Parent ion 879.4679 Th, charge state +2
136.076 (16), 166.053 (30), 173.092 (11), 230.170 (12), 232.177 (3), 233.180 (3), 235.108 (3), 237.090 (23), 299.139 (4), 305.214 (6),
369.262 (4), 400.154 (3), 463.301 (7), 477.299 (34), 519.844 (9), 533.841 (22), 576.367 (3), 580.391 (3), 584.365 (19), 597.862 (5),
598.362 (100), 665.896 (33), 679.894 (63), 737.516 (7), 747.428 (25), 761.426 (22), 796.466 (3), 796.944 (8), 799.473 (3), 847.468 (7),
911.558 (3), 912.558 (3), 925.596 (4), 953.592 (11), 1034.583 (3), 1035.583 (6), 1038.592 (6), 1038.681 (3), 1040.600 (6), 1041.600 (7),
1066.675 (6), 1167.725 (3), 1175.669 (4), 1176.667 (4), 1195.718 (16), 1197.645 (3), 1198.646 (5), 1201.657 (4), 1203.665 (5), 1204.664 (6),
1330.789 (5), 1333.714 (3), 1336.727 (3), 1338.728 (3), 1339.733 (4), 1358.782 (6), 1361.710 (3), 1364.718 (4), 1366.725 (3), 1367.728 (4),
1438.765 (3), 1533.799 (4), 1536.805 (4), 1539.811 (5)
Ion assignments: 166.053 is y1 | 237.090 is y2 | 400.154 is y3 | 737.516 is b1 | 953.592 is b3 | 1066.675 is b4 | 533.841 is b4 2+ | 1195.718 is b5 | 598.362 is b5 2+ | 1358.782 is b6 | 679.894 is b6 2+ | 761.426 is b7 2+ | 796.944 is b8 2+ | 173.092 is y2-CH4SO | 925.596 is a3 | 1038.681 is a4 | 1167.725 is a5 | 1330.789 is a6 | 847.468 is p-CH4SO 2+ | 235.108 is internal YA | 136.076 is Imm-Y | 305.214 is tag ion
Match: (+304.21)-K(+304.21)SEIEYYAM(+15.99) (confidence 99%)
Molecular formula: C67[13C]14H126N12[15N]4O24S | Calculated monoisotopic mass: 1756.9203 Da | Mass error: +0.6 ppm | Matched intensity: 58% | Measured neutral mass: 1756.921 Da | Cleavage: one end was not made by the enzyme | Order taken from the database: S2-E3

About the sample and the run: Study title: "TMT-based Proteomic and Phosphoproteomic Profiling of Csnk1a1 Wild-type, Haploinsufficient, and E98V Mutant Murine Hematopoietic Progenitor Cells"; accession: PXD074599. Species: Mus musculus. Recorded for this sample: material: hematopoietic progenitor cells; extract: total proteome; mixed genotypes: Csnk1a1 wild type, heterozygous floxed, haploinsufficient, E98V mutant; fraction: 28. Cleaved with trypsin. These are HCD spectra acquired on Orbitrap Exploris 480.